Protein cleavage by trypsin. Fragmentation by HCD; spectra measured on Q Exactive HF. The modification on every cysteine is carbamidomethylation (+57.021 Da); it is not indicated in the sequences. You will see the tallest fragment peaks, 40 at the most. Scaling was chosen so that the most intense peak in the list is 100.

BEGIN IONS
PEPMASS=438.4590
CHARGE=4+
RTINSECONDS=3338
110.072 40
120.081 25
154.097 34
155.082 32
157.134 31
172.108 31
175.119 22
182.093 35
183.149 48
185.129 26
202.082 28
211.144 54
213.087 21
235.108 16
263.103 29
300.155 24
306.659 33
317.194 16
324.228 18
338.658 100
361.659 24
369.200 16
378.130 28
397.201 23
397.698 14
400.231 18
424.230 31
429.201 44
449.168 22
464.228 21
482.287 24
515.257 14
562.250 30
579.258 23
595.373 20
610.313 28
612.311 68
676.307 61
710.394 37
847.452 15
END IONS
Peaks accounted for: 175.119 (y1), 317.194 (y3), 464.228 (y4), 579.258 (y5), 676.307 (y6), 338.658 (y6 2+), 185.129 (b2), 300.155 (b3), 562.250 (b5), 400.231 (y4-CH4SO), 515.257 (y5-CH4SO), 612.311 (y6-CH4SO), 306.659 (y6-CH4SO 2+), 429.201 (y8-H2O 2+), 157.134 (a2), 378.130 (int(DFD)), 449.168 (int(ADFD)), 120.081 (imm. F)
Interpretation: IADFDLSNQAPDM(ox)AAR - confident
Mods: oxidation on M13 | Monoisotopic mass: 1749.7992 Da | Precursor mass error: +4.4 ppm | Matched intensity: 50% | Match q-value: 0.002 | Observed mass: 1749.807 Da | Order taken from the database: I1-A2, F4-D5, L6-A10